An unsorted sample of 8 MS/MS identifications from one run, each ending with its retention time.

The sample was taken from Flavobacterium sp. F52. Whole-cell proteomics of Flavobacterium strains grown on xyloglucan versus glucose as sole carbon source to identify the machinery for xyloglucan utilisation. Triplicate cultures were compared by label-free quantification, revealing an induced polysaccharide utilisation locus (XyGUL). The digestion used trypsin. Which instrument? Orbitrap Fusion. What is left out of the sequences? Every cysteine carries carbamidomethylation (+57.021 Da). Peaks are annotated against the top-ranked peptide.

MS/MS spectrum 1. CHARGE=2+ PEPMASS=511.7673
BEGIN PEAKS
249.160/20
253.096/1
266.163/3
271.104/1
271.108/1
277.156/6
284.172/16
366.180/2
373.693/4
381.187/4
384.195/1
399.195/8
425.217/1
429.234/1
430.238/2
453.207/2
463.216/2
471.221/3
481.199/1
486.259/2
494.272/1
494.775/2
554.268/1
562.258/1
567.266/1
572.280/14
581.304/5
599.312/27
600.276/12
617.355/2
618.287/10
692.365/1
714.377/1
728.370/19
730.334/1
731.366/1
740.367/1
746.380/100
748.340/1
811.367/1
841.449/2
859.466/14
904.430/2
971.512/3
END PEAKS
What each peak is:
249.160 → a2
266.163 → y2-H2O
277.156 → b2
284.172 → y2
373.693 → y6++
381.187 → y3-H2O
399.195 → y3
430.238 → y7++
453.207 → SIDH internal
463.216 → FSID internal
494.272 → y4-H2O
581.304 → y5-H2O
599.312 → y5
728.370 → y6-H2O
746.380 → y6
841.449 → y7-H2O
859.466 → y7
Proposed sequence: YIFSIDHK
Est. probability: 0.99
RT (min): 26.4

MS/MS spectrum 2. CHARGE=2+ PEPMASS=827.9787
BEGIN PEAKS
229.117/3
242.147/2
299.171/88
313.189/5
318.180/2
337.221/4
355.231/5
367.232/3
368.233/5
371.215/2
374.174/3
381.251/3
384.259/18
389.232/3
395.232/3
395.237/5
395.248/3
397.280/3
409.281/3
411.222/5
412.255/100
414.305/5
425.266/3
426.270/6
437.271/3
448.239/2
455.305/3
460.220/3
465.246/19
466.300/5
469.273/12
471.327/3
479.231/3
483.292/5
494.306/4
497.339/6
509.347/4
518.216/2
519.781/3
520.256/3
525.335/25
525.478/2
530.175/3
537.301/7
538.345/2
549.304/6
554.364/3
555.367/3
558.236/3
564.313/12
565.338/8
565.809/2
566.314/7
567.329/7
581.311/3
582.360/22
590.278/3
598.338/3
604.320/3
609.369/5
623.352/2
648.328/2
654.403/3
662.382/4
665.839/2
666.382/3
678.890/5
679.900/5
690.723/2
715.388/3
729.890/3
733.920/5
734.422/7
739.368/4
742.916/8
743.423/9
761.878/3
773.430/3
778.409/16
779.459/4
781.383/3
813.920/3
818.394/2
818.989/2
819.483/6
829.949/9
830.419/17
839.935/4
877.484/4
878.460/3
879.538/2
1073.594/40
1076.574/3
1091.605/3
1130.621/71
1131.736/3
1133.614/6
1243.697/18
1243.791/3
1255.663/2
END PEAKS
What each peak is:
242.147 → QI internal
299.171 → b3
318.180 → y3
355.231 → QII internal
367.232 → IGPV internal
381.251 → IIGP internal
384.259 → a4
395.232 → b4-NH3
411.222 → PVVD internal
412.255 → b4
426.270 → AQII internal
465.246 → y4
525.335 → b5
537.301 → y10++
554.364 → a6
564.313 → y5
565.338 → b6-NH3
565.809 → y11++
582.360 → b6
662.382 → b7-NH3
678.890 → y13++
733.920 → y14-H2O++
734.422 → y14-NH3++
742.916 → y14++
743.423 → y14++ M+1
778.409 → y7
877.484 → y8
1073.594 → y10
1130.621 → y11
1243.697 → y12
Proposed sequence: VAQIIGPVVDVVFNGK
Est. probability: 0.99
RT (min): 42.8

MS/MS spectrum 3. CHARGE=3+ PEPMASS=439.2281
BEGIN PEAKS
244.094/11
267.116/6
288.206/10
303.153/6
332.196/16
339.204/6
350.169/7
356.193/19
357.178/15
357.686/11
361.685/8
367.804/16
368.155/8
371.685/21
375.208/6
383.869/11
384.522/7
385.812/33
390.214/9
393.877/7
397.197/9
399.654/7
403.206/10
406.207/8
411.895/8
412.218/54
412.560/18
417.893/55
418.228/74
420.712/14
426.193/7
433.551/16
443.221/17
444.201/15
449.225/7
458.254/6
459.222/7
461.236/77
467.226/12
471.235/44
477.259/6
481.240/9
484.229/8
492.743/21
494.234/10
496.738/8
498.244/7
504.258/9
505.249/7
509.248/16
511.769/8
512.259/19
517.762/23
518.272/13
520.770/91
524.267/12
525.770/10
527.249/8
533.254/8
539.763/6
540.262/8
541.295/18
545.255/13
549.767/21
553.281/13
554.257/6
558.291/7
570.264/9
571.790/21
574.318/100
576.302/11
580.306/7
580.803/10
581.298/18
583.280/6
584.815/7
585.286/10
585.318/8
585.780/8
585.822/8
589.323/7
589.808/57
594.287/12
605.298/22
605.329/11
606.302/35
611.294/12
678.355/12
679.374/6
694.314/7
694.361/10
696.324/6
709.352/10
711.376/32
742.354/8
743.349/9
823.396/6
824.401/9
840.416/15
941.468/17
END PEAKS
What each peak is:
244.094 → EN internal
303.153 → b5++
332.196 → y3
356.193 → y6++
357.178 → IEN internal
368.155 → TEH internal
371.685 → b6++
375.208 → b3
390.214 → y10+++
417.893 → prec-CH4SO+++
418.228 → prec-CH4SO+++ M+1
420.712 → y7++
433.551 → prec-NH3+++
443.221 → y4-H2O
444.201 → y4-NH3
459.222 → b4-NH3
461.236 → y4
467.226 → VTEH internal
471.235 → y8++
481.240 → TEHI internal
484.229 → b8-NH3++
492.743 → b8++
494.234 → HIEN internal
511.769 → y9-H2O++
512.259 → y9-NH3++
520.770 → y9++
541.295 → b5-CH4SO
549.767 → b9++
574.318 → y5
576.302 → y10-NH3++
584.815 → y10++
585.286 → b10++
585.318 → y10++ M+1
585.822 → y10++ M+2
605.298 → b5
678.355 → b6-CH4SO
694.361 → y6-NH3
711.376 → y6
742.354 → b6
823.396 → y7-NH3
840.416 → y7
941.468 → y8
Proposed sequence: M[+15.9949]KVTEHIENAK
Est. probability: 0.99
RT (min): 10.4

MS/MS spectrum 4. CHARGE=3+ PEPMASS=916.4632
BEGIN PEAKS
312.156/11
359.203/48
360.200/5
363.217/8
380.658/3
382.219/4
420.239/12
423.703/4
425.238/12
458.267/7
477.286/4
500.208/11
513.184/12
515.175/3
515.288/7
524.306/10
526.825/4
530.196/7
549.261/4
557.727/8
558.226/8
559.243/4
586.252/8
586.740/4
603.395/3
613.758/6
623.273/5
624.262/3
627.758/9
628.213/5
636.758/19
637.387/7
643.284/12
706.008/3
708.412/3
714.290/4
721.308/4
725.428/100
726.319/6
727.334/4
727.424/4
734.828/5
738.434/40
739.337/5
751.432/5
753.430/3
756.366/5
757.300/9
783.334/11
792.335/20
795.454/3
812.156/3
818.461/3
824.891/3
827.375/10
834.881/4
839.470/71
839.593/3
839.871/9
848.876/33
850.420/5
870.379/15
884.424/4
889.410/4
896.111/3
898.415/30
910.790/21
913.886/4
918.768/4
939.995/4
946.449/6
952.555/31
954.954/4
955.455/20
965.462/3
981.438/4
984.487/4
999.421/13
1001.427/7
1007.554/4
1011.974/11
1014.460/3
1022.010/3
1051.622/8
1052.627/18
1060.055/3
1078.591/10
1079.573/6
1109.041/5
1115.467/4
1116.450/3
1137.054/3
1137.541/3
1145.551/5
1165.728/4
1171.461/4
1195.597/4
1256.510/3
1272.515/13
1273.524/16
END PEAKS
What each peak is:
312.156 → PVD internal
359.203 → y3
363.217 → y7++
420.239 → y8++
425.238 → PVDI internal
458.267 → y4
515.288 → y5
524.306 → PVDIV internal
557.727 → b9++
558.226 → b9++ M+1
627.758 → b11-H2O++
636.758 → b11++
637.387 → PVDIVL internal
725.428 → y7
734.828 → b13++
738.434 → y14++
757.300 → b6
783.334 → b14-H2O++
792.335 → b14++
839.470 → y8
839.871 → b15-H2O++
848.876 → b15++
870.379 → b7
889.410 → b16-H2O++
898.415 → b16++
910.790 → prec-NH3+++
952.555 → y9
954.954 → b17++
999.421 → b8
1011.974 → b18++
1051.622 → y10
1145.551 → b21++
1171.461 → b10
1272.515 → b11
1273.524 → b11 M+1
Proposed sequence: HEDMPFLEDGTPVDIVLNPLGVPSR
Est. probability: 0.99
RT (min): 44.1

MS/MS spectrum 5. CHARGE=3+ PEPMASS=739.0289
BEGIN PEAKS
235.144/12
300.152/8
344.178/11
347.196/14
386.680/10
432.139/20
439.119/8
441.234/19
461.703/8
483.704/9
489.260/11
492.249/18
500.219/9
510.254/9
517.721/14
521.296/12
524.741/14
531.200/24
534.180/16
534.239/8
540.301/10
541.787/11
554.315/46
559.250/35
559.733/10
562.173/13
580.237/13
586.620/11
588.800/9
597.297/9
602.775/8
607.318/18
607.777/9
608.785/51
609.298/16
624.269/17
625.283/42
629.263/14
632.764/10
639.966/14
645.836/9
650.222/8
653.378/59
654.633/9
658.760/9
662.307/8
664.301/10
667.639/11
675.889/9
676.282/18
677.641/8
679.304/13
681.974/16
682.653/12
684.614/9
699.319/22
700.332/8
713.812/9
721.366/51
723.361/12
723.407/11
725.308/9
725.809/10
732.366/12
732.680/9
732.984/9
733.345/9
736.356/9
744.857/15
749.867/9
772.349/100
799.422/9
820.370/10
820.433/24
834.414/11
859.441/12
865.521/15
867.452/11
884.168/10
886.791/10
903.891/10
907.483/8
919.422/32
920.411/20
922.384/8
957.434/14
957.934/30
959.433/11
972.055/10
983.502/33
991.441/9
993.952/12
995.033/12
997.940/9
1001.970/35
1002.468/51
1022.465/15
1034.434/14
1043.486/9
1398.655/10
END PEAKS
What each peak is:
344.178 → ITE internal
347.196 → y3
386.680 → y6++
441.234 → PITE internal
492.249 → y4-H2O
510.254 → y4
517.721 → y8++
554.315 → PITEI internal
625.283 → y5
653.378 → b6
725.308 → y12++
725.809 → y12++ M+1
733.345 → prec-NH3+++
772.349 → y6
919.422 → y7
1001.970 → y17++
1002.468 → y17++ M+1
1034.434 → y8
Proposed sequence: VLPITEIVSDNDFFDYEAK
Est. probability: 0.99
RT (min): 44.4

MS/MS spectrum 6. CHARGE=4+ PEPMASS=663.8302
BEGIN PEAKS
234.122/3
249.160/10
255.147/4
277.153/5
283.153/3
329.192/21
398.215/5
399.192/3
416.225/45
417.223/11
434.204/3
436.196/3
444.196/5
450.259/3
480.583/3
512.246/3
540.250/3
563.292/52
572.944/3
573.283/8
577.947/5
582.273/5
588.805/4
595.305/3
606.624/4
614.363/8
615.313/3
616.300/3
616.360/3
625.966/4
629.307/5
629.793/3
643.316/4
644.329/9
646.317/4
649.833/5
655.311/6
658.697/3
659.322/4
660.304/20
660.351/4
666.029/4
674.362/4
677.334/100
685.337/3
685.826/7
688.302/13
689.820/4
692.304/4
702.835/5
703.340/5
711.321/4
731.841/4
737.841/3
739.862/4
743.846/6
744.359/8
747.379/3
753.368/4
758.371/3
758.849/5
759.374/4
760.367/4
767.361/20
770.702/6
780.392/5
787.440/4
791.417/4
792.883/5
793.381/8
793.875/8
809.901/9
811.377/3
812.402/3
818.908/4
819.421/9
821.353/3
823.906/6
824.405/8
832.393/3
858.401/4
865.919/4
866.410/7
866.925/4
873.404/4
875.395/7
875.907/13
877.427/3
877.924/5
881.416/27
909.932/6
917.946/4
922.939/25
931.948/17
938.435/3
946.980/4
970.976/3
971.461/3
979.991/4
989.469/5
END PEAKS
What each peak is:
249.160 → a2
255.147 → y2-NH3
277.153 → b2
329.192 → y3
398.215 → y4-H2O
399.192 → y4-NH3
416.225 → y4
563.292 → y5
582.273 → b9++
616.300 → y11-NH3++
659.322 → b16+++
660.304 → y6-NH3
677.334 → y6
692.304 → b5
702.835 → b11++
703.340 → b11++ M+1
758.849 → b12-NH3++
767.361 → b12++
823.906 → b13++
824.405 → b13++ M+1
881.416 → b14++
922.939 → b15-H2O++
931.948 → b15++
989.469 → y9-NH3
Proposed sequence: YLYDHLDKDQLEIDTINFSGPR
Est. probability: 0.99
RT (min): 39.3

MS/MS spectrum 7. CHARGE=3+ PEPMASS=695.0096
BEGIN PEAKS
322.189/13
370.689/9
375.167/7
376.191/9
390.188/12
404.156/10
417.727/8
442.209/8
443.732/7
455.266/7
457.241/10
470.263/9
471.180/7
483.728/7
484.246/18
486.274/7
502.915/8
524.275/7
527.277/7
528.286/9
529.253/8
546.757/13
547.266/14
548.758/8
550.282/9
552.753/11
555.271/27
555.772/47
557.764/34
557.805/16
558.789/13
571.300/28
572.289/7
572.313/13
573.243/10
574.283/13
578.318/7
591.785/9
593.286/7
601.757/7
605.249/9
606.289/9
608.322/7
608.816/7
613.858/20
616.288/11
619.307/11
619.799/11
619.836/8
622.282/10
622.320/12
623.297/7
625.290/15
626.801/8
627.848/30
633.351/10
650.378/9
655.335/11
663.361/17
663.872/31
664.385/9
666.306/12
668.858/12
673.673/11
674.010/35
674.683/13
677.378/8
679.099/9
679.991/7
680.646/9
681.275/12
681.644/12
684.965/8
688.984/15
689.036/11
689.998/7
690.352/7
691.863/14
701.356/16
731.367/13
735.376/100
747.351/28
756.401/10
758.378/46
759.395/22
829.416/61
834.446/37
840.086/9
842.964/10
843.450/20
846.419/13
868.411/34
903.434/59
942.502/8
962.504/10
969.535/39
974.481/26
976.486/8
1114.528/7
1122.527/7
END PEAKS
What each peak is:
322.189 → b3
375.167 → VQM[+15.9949] internal
417.727 → b8++
546.757 → b10-NH3++
547.266 → b5-H2O
552.753 → y10-NH3++
555.271 → b10++
593.286 → y11-CH4SO++
616.288 → y11-H2O++
619.307 → b12++
625.290 → y11++
666.306 → y12-NH3++
673.673 → prec-CH4SO+++
731.367 → y13++
735.376 → b7
747.351 → y6
834.446 → b8
846.419 → y7
903.434 → y8
962.504 → b9
974.481 → y9
Proposed sequence: LHANEGIVQM[+15.9949]AGVEDNLEK
Est. probability: 0.99
RT (min): 25.2

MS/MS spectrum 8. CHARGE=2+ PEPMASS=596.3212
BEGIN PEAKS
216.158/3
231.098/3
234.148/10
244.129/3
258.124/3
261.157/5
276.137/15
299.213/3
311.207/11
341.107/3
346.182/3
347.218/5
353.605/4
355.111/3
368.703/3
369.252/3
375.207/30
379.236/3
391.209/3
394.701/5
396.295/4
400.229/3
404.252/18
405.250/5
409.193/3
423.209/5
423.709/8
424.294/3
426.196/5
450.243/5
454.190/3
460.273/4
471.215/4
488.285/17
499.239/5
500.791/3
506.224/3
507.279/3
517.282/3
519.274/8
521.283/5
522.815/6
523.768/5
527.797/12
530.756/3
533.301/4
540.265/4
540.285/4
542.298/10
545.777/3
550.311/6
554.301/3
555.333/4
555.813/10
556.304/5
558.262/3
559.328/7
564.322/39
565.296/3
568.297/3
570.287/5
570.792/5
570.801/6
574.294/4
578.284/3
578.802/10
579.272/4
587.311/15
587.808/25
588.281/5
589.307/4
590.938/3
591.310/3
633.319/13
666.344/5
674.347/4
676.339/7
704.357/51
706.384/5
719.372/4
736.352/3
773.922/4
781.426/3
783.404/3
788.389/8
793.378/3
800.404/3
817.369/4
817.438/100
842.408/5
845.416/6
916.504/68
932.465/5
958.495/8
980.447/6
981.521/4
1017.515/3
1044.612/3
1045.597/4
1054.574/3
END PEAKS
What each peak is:
234.148 → y2
258.124 → b2-H2O
276.137 → b2
311.207 → b3-CH4SO
375.207 → b3
394.701 → b7++
404.252 → y4
423.209 → b8++
450.243 → y9-NH3++
488.285 → b4
519.274 → y5
522.815 → y10++
542.298 → b5-NH3
559.328 → b5
564.322 → prec-CH4SO++
587.311 → prec-H2O++
587.808 → prec-NH3++
633.319 → y6
704.357 → y7
788.389 → b7
800.404 → y8-NH3
817.438 → y8
845.416 → b8
916.504 → y9
958.495 → b9
1044.612 → y10
Proposed sequence: M[+15.9949]KVLANDGISK
Est. probability: 0.99
RT (min): 13.6